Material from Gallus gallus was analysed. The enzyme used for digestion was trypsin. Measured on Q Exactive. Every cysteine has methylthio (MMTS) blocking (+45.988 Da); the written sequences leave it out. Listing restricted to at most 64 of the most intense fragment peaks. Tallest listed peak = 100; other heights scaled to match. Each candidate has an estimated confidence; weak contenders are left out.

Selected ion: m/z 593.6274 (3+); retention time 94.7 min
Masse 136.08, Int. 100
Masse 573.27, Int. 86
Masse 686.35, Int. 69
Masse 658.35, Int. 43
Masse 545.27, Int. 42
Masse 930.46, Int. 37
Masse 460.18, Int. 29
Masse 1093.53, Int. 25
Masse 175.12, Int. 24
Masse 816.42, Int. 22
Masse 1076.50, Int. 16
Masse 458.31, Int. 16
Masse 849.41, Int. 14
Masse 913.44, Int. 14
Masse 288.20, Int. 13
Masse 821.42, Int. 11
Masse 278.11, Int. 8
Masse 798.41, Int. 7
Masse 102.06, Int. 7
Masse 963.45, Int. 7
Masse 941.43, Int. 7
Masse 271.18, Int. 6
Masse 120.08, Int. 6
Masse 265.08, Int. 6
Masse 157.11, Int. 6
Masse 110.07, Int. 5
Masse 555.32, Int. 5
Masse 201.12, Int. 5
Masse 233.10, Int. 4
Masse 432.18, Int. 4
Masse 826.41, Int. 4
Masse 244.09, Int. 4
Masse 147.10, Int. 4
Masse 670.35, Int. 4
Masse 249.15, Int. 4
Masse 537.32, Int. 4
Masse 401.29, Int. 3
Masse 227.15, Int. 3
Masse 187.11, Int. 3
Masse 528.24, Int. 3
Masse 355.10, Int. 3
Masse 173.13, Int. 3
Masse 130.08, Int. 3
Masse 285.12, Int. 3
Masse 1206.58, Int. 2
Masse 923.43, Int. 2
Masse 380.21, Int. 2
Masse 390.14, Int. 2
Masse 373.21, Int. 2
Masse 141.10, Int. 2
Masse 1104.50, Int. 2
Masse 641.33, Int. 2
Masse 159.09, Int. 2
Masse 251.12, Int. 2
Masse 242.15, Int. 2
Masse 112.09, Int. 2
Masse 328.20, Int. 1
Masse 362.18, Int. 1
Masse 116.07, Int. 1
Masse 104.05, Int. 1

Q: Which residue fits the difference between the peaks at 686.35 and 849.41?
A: The residue matching the gap of 163.06 is tyrosine (Y), residue mass 163.06.

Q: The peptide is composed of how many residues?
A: 15 residues long.

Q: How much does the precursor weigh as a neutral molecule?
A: 1777.860 Da = 3 × (m/z − 1.00728).

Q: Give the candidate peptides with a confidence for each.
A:
- RGPCIIYNEDNGIIR (almost certain)

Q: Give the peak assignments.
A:
102.06  imm. E
112.09  imm. R-NH3
136.08  imm. Y
157.11  y_1-H2O
175.12  y_1
244.09  internal NE
271.18  y_2-NH3
288.20  y_2
401.29  y_3
432.18  a_4
458.31  y_4
460.18  b_4
555.32  y_5-NH3
658.35  a_6
670.35  y_6-NH3
686.35  b_6
798.41  y_7-H2O
816.42  y_7
821.42  a_7
849.41  b_7
913.44  y_8-NH3
930.46  y_8
963.45  b_8
1076.50  y_9-NH3
1093.53  y_9

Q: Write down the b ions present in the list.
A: b4, b6, b7 and b8.